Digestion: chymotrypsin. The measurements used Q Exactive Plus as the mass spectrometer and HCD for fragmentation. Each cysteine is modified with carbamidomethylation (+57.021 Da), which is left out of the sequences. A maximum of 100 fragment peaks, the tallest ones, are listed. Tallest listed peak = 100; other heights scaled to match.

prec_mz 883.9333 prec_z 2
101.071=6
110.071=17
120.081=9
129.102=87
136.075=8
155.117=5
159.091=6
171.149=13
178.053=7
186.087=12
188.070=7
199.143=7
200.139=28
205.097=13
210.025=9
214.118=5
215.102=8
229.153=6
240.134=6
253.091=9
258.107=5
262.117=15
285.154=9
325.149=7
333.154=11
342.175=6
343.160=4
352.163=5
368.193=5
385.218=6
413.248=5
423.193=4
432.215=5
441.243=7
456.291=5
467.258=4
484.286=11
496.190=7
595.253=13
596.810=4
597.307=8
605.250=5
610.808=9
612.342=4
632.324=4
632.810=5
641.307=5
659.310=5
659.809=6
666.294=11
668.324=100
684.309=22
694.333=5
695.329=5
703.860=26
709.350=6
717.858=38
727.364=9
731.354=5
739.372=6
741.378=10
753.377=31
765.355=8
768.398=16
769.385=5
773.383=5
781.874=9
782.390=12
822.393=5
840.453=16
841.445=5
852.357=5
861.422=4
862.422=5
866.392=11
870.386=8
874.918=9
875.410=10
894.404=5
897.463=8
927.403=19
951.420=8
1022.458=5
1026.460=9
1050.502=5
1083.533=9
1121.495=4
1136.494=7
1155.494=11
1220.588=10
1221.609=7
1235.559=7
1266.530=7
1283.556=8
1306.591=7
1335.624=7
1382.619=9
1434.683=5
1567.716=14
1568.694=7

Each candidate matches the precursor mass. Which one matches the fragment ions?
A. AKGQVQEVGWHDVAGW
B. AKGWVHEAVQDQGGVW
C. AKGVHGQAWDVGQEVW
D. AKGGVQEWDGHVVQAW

(A)

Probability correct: 99%
Fragment ions: 101.071 is imm Q; 110.071 is imm H; 159.091 is imm W; 186.087 is int GQ; 200.139 is b2; 205.097 is y1; 215.102 is int DV; 240.134 is b3-NH3; 253.091 is int HD; 258.107 is int QE; 262.117 is y2; 285.154 is int GQV; 333.154 is y3; 343.160 is int DVAG; 368.193 is b4-NH3; 385.218 is b4; 413.248 is int KGQV; 423.193 is int HDVA; 432.215 is y4; 456.291 is a5; 467.258 is b5-NH3; 484.286 is b5; 496.190 is int GWHD; 610.808 is b11 2+; 612.342 is b6; 659.310 is b12-H2O 2+; 659.809 is b12-NH3 2+; 666.294 is y6-H2O; 668.324 is b12 2+; 684.309 is y6; 709.350 is b13-NH3 2+; 717.858 is b13 2+; 741.378 is b7; 753.377 is b14 2+; 773.383 is b15-NH3 2+; 781.874 is b15 2+; 840.453 is b8; 870.386 is y7; 874.918 is precursor-H2O 2+; 875.410 is precursor-NH3 2+; 897.463 is b9; 927.403 is y8; 1026.460 is y9; 1083.533 is b10; 1266.530 is y11-NH3; 1283.556 is y11; 1335.624 is b12; 1382.619 is y12; 1434.683 is b13; 1567.716 is y14